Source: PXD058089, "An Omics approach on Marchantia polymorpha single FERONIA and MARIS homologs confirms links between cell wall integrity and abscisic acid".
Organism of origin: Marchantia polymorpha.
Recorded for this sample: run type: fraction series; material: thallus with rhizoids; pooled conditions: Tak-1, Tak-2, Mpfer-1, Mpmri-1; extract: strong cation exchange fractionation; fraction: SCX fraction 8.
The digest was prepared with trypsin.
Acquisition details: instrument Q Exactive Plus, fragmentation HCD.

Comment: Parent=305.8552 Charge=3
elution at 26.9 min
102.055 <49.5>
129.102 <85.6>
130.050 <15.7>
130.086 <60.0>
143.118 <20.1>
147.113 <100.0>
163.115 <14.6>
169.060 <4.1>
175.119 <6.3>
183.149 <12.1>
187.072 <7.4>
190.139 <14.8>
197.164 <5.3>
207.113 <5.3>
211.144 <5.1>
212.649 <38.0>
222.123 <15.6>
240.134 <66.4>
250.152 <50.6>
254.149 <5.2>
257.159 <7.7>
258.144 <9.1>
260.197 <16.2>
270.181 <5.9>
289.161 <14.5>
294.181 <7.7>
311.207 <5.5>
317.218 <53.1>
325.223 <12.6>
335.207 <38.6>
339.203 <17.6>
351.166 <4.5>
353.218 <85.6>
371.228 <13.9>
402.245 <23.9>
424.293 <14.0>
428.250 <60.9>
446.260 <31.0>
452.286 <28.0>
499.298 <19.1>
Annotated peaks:
m/z 147.113: y1 +K
m/z 260.197: y2 +L
m/z 317.218: y3 +G
m/z 446.260: y4 +E
m/z 258.144: b2 +EK
m/z 371.228: b3 +I
m/z 129.102: y1-H2O
m/z 130.086: y1-NH3
m/z 428.250: y4-H2O
m/z 240.134: b2-H2O
m/z 353.218: b3-H2O
m/z 452.286: b4-H2O
m/z 102.055: a1
m/z 169.060: EG-H2O internal
m/z 187.072: EG internal
Proposed sequence: EKIVEGLK (very strong, 99%)
PTMs: none
Precursor error: +0.1 ppm
Intensity explained: 64%